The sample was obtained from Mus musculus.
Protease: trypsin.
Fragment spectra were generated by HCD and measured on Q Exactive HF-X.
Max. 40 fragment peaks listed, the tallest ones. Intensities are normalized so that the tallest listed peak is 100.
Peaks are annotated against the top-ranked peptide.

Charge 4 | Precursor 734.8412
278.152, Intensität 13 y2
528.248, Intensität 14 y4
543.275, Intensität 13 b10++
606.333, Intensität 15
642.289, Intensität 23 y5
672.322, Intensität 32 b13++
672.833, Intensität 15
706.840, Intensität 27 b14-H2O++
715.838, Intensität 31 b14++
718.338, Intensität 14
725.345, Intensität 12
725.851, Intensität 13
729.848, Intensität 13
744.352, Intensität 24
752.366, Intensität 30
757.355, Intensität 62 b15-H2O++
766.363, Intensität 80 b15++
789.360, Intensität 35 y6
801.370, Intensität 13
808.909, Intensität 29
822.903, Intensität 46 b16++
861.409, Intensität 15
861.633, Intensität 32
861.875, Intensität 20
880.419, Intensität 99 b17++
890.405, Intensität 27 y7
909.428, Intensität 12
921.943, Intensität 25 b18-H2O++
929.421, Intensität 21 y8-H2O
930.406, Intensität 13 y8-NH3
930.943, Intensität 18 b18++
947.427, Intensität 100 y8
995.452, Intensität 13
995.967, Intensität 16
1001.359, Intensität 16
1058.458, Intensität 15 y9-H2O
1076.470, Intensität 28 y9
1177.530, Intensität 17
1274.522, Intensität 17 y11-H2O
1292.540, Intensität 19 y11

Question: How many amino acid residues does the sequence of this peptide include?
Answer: Length: 27 residues.

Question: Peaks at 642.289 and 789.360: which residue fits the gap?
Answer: gap=147.071; residue=phenylalanine (F); residue mass=147.068

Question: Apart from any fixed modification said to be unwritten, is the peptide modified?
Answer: Negative.

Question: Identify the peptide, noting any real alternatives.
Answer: TRGDLSQNGRGSNSTLDTEGTFNSYMK (very high, 99%)

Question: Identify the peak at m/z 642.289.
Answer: The signal at m/z 642.289 is annotated y5: the last 5 residues (NSYMK), charge 1+.

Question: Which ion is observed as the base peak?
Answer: The ion y8 gives the peak at m/z 947.427; it corresponds to the last 8 residues (GTFNSYMK), charge 1+.

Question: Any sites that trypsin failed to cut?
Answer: 2 (after R2 and R10).